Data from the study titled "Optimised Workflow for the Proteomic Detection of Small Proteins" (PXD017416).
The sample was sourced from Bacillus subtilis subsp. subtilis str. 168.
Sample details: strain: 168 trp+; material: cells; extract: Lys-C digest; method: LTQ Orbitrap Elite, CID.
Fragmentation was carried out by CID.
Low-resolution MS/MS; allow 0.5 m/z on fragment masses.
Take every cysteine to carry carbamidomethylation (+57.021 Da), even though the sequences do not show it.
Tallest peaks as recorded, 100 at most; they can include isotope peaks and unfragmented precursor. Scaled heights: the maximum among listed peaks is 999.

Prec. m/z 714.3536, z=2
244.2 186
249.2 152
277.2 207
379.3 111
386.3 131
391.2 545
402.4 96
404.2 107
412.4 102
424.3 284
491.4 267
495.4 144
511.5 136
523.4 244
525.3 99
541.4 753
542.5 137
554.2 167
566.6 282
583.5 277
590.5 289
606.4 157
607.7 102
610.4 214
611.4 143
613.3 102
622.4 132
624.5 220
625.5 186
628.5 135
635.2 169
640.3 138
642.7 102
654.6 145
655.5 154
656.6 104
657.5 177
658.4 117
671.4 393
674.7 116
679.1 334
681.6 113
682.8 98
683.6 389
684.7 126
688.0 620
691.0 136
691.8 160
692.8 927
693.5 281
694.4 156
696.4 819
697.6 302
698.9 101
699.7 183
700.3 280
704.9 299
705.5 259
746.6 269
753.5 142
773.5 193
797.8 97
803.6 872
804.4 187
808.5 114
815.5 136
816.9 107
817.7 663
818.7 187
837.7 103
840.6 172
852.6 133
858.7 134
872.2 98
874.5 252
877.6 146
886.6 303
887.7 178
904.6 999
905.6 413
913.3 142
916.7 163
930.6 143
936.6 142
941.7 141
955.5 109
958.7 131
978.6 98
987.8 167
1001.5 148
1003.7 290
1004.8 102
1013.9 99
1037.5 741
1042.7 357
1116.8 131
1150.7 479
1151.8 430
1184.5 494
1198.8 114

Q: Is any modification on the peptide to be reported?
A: Yes: carbamylation on the N-terminus.

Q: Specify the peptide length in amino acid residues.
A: Peptide length = 12 residues.

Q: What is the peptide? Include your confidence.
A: (+43.01)-WGVTTSQAYFPK
Chance of being right: 90%

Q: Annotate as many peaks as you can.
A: y2 (244.2), b3 (386.3), y3 (391.2), y4 (554.2), precursor-H2O++ (705.5), y6 (753.5), b7 (803.6), b7 isotope (804.4), y7 (840.6), b8 (874.5), y8 (941.7), b9 (1037.5), y9 (1042.7), b10 (1184.5), y11 (1198.8)

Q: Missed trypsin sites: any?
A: None were missed.

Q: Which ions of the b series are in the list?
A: b3, b7, b8, b9 and b10.

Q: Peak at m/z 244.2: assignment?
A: At m/z 244.2 the ion is y2, which denotes the last 2 residues (PK), charge 1+.